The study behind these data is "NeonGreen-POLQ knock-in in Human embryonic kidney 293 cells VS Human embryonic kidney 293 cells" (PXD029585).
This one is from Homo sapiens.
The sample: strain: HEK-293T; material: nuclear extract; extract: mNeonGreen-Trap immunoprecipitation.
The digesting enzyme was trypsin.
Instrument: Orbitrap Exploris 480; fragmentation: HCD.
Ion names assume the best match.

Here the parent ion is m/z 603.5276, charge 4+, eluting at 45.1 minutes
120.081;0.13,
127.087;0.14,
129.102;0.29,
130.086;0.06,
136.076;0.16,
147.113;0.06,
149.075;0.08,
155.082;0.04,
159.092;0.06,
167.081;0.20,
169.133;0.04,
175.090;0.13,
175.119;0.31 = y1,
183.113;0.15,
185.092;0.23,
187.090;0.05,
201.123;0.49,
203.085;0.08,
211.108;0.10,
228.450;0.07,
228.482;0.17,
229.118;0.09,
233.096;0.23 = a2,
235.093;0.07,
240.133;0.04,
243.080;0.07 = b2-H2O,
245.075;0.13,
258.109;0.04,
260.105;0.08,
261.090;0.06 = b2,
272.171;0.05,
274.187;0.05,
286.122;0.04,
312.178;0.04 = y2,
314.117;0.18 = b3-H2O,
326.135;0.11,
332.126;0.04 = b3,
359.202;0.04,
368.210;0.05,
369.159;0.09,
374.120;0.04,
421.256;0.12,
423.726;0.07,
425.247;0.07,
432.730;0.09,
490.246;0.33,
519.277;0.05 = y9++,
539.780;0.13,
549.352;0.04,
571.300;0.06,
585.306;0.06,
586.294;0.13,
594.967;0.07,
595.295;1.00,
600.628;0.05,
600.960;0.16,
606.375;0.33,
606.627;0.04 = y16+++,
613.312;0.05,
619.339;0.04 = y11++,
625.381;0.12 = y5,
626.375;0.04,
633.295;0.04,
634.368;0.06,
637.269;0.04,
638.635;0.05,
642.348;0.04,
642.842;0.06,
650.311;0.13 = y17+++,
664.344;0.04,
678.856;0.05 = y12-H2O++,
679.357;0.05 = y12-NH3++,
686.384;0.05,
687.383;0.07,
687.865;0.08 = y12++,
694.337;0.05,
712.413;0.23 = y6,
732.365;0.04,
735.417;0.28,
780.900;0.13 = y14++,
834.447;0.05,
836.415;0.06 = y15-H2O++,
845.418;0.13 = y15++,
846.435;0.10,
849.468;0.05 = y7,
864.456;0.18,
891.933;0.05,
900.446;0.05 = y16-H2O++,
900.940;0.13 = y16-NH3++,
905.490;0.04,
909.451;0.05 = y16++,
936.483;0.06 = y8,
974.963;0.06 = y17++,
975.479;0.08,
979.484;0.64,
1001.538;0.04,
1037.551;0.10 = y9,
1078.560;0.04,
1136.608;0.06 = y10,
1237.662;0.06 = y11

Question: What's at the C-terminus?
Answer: Arginine, symbol R.

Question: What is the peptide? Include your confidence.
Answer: EMAMMQEGEHTVTSHSSIIHR, 0.99

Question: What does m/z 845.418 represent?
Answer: Ion: y15++. m/z: 845.418. Corresponds to the last 15 residues (EGEHTVTSHSSIIHR), charge 2+.

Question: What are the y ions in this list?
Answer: y1, y2, y5, y6, y7, y8, y9, y10, y11, y12, y14, y15, y16 and y17.

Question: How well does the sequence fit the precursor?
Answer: The error is -0.6 ppm, given a calculated m/z of 603.5280.

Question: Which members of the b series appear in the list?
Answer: b2 and b3.